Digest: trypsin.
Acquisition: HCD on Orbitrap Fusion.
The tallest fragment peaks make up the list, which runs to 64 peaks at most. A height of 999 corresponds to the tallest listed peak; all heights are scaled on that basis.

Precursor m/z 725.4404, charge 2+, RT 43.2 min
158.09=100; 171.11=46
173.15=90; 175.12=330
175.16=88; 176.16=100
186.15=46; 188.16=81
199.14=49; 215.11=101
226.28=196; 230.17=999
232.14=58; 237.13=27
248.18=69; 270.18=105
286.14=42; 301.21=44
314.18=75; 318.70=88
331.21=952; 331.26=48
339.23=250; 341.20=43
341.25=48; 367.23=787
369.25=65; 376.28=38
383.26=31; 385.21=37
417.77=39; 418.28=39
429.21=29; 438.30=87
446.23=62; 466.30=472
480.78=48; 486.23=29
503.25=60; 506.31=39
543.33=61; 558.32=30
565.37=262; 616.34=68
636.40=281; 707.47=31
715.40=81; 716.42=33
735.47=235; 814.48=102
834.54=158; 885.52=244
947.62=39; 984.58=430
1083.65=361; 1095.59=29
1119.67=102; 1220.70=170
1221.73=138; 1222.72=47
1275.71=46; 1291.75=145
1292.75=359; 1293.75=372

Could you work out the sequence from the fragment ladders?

Precursor m/z = 725.4404, charge = 2+, neutral mass = 1448.866 Da.

For the y series, read from the C-terminus and start from water plus a proton (19.018):
y1 175.12: +156.10 = R
y2 232.14: +57.02 = G
y3 331.21: +99.07 = V
y4 446.23: +115.02 = D
y5 503.25: +57.02 = G
y6 616.34: +113.09 = L/I
y7 715.40: +99.06 = V
y8 814.48: +99.08 = V
y9 885.52: +71.04 = A
y10 984.58: +99.06 = V
y11 1083.65: +99.07 = V
Taking the last y ion from MH+ leaves 366.22 = H with the terminal +229.16

Take a proton (1.007) as the start and read the b series from the N-terminus:
b1 367.23: +366.22 = H with the terminal +229.16
b2 466.30: +99.07 = V
b3 565.37: +99.07 = V
b4 636.40: +71.03 = A
b5 735.47: +99.07 = V
b6 834.54: +99.07 = V
b7 947.62: +113.08 = L/I
b9 1119.67: +172.05 = a gap that may be D + G (this step gives no order)
Between the last b ion and the whole peptide (MH+ - H2O): 312.19 = possibly R + R

The match is (+229.16)-HVVAVVLGDVGR (calculated mass 1448.867 Da). Telling L from I takes more than these masses.

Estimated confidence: very strong
Peaks accounted for: 175.12: y(1); 232.14: y(2); 331.21: y(3); 446.23: y(4); 503.25: y(5); 616.34: y(6); 715.40: y(7); 814.48: y(8); 885.52: y(9); 984.58: y(10); 1083.65: y(11); 367.23: b(1); 466.30: b(2); 565.37: b(3); 636.40: b(4); 735.47: b(5); 834.54: b(6); 417.77: b(6)^2+; 947.62: b(7); 1119.67: b(9); 158.09: y(1)-NH3; 215.11: y(2)-NH3; 314.18: y(3)-NH3; 429.21: y(4)-NH3; 486.23: y(5)-NH3; 339.23: a(1); 438.30: a(2); 171.11: int. VA; 199.14: int. VV; 270.18: int. VVA; 286.14: int. LGD; 369.25: int. VVAV; 383.26: int. AVVL; 385.21: int. VLGD; 230.17: tag ion; 418.28: b(6)^2+ isotope